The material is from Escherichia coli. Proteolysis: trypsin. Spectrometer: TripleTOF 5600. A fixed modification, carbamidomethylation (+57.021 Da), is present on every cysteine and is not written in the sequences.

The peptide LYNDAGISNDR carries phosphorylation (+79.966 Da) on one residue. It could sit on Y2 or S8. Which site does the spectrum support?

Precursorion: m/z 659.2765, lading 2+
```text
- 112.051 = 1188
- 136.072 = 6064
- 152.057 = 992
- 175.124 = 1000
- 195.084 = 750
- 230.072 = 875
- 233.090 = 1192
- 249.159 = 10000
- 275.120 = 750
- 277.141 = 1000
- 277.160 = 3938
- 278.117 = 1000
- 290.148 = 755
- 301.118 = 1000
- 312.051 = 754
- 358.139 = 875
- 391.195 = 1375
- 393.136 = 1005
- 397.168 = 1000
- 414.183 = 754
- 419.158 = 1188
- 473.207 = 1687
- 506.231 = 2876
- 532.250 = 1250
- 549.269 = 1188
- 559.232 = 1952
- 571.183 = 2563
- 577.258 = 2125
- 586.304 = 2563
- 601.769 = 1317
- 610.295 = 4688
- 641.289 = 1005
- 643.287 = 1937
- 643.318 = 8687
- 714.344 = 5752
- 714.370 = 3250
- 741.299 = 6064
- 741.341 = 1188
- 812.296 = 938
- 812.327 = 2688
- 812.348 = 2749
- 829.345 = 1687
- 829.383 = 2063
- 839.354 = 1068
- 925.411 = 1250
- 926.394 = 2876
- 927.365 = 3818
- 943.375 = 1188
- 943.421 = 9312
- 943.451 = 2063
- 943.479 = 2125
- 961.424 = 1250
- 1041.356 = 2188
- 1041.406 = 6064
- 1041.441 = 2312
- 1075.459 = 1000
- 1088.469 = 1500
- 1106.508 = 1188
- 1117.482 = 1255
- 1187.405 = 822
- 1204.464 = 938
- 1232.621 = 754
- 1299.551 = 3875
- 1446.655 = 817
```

The site of modification is S8; the peptide is LYNDAGIS(+79.97)NDR. There is a fit between b2 at 277.160, y6 at 741.299 and y9 at 1041.406 and S8, and none between b2 at 277.160, y6 at 741.299 and y9 at 1041.406 and Y2.

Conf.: 99%
Labelled peaks: 249.16 = a2, 943.42 = y9-H3PO4, 643.32 = y6-H3PO4, 741.30 = y6, 1041.41 = y9, 714.34 = y7-H3PO4, 610.30 = precursor-H3PO4 2+, 277.16 = b2, 927.37 = y8, 506.23 = b4, 812.33 = y7, 571.18 = y4, 586.30 = y5-H3PO4, 577.26 = b5, 829.38 = y8-H3PO4, 473.21 = y4-H3PO4, 391.20 = b3, 549.27 = a5, 1106.51 = y10-H3PO4, 278.12 = internal YN, 301.12 = internal NDA, 1204.46 = y10, 358.14 = internal NDAG, 290.15 = y2